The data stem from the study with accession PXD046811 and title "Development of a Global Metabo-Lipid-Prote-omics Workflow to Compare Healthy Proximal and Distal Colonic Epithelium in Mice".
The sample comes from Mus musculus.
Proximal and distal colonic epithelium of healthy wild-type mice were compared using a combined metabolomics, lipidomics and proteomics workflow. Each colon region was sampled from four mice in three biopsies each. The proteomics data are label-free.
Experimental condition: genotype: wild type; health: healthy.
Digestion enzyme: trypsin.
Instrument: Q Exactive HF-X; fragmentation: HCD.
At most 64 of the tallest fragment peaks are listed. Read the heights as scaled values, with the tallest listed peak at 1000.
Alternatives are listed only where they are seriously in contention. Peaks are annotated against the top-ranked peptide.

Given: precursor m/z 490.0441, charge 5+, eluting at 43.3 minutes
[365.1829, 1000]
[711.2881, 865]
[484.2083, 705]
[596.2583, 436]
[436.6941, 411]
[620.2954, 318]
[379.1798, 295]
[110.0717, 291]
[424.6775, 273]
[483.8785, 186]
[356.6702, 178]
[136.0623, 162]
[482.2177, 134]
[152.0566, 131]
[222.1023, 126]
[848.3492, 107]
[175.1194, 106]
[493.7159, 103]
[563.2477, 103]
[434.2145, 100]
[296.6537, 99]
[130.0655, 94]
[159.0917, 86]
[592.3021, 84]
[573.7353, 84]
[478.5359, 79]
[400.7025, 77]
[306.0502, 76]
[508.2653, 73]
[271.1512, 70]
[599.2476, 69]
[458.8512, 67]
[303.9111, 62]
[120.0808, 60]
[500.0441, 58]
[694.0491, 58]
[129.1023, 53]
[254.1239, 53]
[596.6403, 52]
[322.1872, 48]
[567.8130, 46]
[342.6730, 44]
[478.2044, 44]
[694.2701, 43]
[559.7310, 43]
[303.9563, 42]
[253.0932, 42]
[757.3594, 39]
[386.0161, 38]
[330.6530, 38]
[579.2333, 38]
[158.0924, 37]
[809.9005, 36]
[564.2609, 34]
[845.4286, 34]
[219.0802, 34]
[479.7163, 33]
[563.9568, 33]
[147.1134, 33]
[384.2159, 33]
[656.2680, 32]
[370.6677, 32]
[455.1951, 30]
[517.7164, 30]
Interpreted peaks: {"147.1134": "y1", "809.9005": "y15(2+)", "845.4286": "y16(2+)", "563.9568": "y16(3+)", "563.2477": "b5", "330.6530": "b6(2+)", "757.3594": "b7", "379.1798": "b7(2+)", "129.1023": "y1-18", "370.6677": "b7-17(2+)", "110.0717": "Imm-H", "120.0808": "Imm-F"}
Assignment: GDKDFPPAAAQVAHQKPHASMDK
How sure: possible, 50%
Other possibilities: none of these (possible, 50%)
Neutral mass: 2445.184 Da
Looks chimeric with: NRYWHDNC(cam)FR, charge 3, m/z 489.88; its peaks: y1 175.1194, b2 271.1512, y2 322.1872, b3 434.2145, y3 482.2177, y4 596.2583, b4 620.2954, y5 711.2881, y6 848.3492